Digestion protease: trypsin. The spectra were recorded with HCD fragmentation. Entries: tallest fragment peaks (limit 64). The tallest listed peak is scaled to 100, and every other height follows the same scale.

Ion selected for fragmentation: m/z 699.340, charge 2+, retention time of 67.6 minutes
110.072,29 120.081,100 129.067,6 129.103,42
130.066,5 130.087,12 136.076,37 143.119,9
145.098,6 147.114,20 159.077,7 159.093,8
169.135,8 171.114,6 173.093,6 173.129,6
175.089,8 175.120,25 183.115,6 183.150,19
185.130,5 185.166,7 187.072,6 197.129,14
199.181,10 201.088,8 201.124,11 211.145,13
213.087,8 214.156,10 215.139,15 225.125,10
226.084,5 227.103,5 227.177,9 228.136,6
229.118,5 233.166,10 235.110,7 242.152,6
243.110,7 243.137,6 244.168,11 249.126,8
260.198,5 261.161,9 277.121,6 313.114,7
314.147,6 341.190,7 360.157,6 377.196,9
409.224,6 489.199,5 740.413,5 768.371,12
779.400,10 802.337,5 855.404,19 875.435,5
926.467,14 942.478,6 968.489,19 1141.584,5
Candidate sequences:
- DASGVLSPFDFSR [99%]
Modified residues: none; Calculated monoisotopic mass: 1396.6623 Da; Explained intensity: 28%; Bond coverage: 6 of 12; Neutral mass: 1396.665 Da
Peak labels:
120.08,imm. F
159.08,a2
175.12,y1
187.07,b2
313.11,b4-H2O
360.16,internal-PFD
409.22,y3
768.37,y6
855.40,y7
968.49,y8